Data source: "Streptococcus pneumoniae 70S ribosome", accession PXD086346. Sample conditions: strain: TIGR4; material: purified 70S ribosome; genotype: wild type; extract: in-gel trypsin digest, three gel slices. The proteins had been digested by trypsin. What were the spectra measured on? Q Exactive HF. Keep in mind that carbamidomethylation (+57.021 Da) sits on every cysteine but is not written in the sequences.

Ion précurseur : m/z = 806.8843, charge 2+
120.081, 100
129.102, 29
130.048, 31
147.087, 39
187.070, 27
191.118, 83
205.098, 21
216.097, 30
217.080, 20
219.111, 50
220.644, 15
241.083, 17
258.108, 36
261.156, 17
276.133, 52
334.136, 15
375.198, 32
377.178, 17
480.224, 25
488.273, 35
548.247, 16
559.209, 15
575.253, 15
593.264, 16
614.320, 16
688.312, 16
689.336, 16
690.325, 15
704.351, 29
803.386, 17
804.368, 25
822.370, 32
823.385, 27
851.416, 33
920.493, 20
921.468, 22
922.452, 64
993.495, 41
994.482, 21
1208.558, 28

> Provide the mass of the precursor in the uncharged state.
1611.754 Da [(m/z − 1.00728) × 2].

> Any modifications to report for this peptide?
No, none.

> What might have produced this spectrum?
AFGESQAAFSELNNK 0.99

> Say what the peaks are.
120.081 (imm(F)) | 129.102 (y1-H2O) | 187.070 (internal-GE) | 191.118 (a2) | 205.098 (internal-FG) | 216.097 (internal-SQ) | 217.080 (internal-ES) | 219.111 (b2) | 261.156 (y2) | 276.133 (b3) | 334.136 (internal-FGE) | 375.198 (y3) | 377.178 (internal-AAFS) | 488.273 (y4) | 704.351 (y6) | 851.416 (y7) | 922.452 (y8) | 993.495 (y9) | 1208.558 (y11)

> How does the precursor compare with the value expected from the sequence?
From the calculated m/z, 806.8837, an error of +0.7 ppm follows.

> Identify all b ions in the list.
b2 and b3.

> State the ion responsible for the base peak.
m/z 120.081 corresponds to imm(F), i.e. the immonium ion of phenylalanine.

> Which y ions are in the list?
y2, y3, y4, y6, y7, y8, y9 and y11.